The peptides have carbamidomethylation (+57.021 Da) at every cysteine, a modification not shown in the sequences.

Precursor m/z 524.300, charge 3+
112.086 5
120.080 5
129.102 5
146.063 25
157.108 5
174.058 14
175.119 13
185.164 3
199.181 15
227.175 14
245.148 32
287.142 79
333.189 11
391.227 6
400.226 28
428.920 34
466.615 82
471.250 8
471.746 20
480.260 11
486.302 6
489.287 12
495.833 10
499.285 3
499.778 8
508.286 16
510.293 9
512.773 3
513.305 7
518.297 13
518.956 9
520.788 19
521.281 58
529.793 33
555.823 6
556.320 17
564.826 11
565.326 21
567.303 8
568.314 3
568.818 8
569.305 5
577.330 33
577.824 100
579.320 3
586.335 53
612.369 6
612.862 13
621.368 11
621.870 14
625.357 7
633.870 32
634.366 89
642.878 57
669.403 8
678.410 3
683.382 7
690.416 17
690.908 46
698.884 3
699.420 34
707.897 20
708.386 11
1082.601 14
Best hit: (+42.01)-MLLLVAQRDRASR
Certainty: 0.99
PTMs: acetylation on the N-terminus
Molecular formula: C66H119N23O19S
Theoretical neutral mass: 1569.8773 Da
Intensity explained: 80%
Protein match: Protein phosphatase Slingshot homolog 3 (SSH3, Q8TE77)
Location: 319-331
Precursor neutral mass: 1569.878 Da
Fragment assignments:
112.086 5 immonium R-NH3
120.080 5 ?
129.102 5 ?
146.063 25 a1
157.108 5 y1-H2O
174.058 14 b1
175.119 13 y1
185.164 3 ?
199.181 15 int(LL-CO)
227.175 14 int(LL)
245.148 32 y4(2+)
287.142 79 b2
333.189 11 y3
391.227 6 y10(3+)
400.226 28 b3
428.920 34 y11(3+)
466.615 82 y12(3+)
471.250 8 y8-H2O(2+)
471.746 20 y8-NH3(2+)
480.260 11 y8(2+)
486.302 6 ?
489.287 12 y4
495.833 10 ?
499.285 3 ?
499.778 8 ?
508.286 16 ?
510.293 9 ?
512.773 3 ?
513.305 7 b4
518.297 13 parent-H2O(3+)
518.956 9 ?
520.788 19 y9-H2O(2+)
521.281 58 y9-NH3(2+)
529.793 33 y9(2+)
555.823 6 ?
556.320 17 ?
564.826 11 ?
565.326 21 ?
567.303 8 ?
568.314 3 ?
568.818 8 ?
569.305 5 ?
577.330 33 y10-H2O(2+)
577.824 100 y10-NH3(2+)
579.320 3 ?
586.335 53 y10(2+)
612.369 6 ?
612.862 13 ?
621.368 11 ?
621.870 14 ?
625.357 7 ?
633.870 32 y11-H2O(2+)
634.366 89 y11-NH3(2+)
642.878 57 y11(2+)
669.403 8 ?
678.410 3 ?
683.382 7 ?
690.416 17 y12-H2O(2+)
690.908 46 y12-NH3(2+)
698.884 3 b12(2+)
699.420 34 y12(2+)
707.897 20 ?
708.386 11 ?
1082.601 14 b9

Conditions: Sample from Homo sapiens. The peptide ions were fragmented by HCD.